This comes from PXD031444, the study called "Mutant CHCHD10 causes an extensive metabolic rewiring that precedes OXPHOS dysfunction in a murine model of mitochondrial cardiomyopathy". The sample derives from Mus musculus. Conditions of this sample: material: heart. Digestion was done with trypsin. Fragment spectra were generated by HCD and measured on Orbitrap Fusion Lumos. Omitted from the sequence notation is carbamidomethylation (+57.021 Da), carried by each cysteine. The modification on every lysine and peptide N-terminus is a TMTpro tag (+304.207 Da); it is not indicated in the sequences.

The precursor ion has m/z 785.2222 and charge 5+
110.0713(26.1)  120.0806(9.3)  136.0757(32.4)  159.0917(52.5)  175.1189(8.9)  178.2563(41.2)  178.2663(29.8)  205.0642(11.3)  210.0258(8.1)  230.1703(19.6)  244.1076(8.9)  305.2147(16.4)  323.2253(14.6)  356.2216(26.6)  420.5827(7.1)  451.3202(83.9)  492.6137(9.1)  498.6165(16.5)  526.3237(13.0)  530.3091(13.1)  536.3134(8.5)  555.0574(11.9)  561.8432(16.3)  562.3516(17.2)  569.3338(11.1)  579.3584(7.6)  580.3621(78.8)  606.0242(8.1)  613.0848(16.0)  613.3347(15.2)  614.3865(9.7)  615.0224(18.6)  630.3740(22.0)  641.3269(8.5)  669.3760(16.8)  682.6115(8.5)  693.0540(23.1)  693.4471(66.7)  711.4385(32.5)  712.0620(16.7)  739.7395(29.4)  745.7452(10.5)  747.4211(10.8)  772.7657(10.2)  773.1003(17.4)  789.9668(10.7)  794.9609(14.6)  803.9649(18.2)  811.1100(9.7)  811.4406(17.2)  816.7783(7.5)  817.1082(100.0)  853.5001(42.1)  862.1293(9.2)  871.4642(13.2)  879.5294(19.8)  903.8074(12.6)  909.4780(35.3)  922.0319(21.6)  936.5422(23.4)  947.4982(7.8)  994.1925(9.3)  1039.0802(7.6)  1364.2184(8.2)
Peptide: GKQEAHFSLVHYAGTVDYNIM(ox)GWLEK (99%)
Molecular formula: C161[13C]21H276N38[15N]6O49S
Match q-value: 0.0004
Protein: Myosin-6 (Myh6, Q02566)
Measured neutral mass: 3921.075 Da
Annotated peaks:
451.3202  y1
580.3621  y2
693.4471  y3
879.5294  y4
936.5422  y5
526.3237  b4 2+
561.8432  b5 2+
630.3740  b6 2+
420.5827  b6 3+
747.4211  b8 2+
498.6165  b8 3+
803.9649  b9 2+
536.3134  b9 3+
853.5001  b10 2+
569.3338  b10 3+
922.0319  b11 2+
615.0224  b11 3+
669.3760  b12 3+
1039.0802  b13 2+
693.0540  b13 3+
712.0620  b14 3+
745.7452  b15 3+
817.1082  b17 3+
871.4642  b18 3+
909.4780  b19 3+
562.3516  y2-H2O
794.9609  b9-H2O 2+
205.0642  internal M(ox)G
244.1076  internal GW
110.0713  imm H
120.0806  imm F
136.0757  imm Y
159.0917  imm W
305.2147  tag ion